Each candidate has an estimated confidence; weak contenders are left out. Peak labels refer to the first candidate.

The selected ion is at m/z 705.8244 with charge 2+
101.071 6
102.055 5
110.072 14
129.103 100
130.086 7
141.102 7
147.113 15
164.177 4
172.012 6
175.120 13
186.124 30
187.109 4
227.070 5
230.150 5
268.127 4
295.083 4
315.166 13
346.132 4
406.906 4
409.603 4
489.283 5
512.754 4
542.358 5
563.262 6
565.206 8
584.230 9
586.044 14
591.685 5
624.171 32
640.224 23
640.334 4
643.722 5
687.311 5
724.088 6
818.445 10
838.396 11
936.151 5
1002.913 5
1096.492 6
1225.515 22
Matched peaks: 102.055 immonium E, 129.103 y1-18, 130.086 y1-17, 147.113 y1, 186.124 b2, 315.166 b3, 563.262 y5, 838.396 y8, 1096.492 y10, 1225.515 y11
Call: GKEEEGAFSEAEK
Conf.: 90%
Modifications: none
Elemental formula: C59H91N15O25
Calculated monoisotopic mass: 1409.6311 Da
Bonds covered: 5 of 12
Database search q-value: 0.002
Protein match: WD repeat-containing protein 19 (Tb11.03.0880, Q387M5)
Taxon: Trypanosoma brucei
Order not fixed by the main ion series: G1-K2, G6-F8, S9-E12

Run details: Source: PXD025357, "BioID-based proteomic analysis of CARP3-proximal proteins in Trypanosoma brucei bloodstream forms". Organism: Trypanosoma brucei. Recorded for this sample: material: cells; time: bloodstream form. Proteins were digested with trypsin. The instrument in this experiment was Q Exactive. These are deconvoluted peaks, so an ion of higher charge, the precursor included, can appear at its 1+ m/z.